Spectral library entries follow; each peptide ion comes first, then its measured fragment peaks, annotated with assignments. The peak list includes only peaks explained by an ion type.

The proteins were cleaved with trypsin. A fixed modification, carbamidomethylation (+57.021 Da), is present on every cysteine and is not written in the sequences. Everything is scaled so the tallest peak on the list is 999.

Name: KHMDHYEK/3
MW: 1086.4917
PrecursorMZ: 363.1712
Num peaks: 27
84.044 13 imm E-H2O
84.081 999 imm K-NH3
88.039 51 imm D
101.107 30 a1
102.055 25 imm E
104.053 29 imm M
110.071 422 imm H
129.102 332 y1-H2O
130.086 130 y1-NH3
136.076 237 imm Y
147.113 131 y1
249.135 31 b2-NH3
258.145 82 y2-H2O
276.155 47 y2
320.473 33 y7³⁺
357.495 23 precursor-NH3³⁺
357.830 25 precursor-NH3³⁺ isotope
384.130 68 int HMD
411.675 25 y6²⁺
416.157 30 int DHY
439.219 45 y3
471.198 15 b7²⁺
480.204 76 y7²⁺
521.193 72 int HMDH
576.278 24 y4
691.303 34 y5
822.342 23 y6
Certainty: 0.99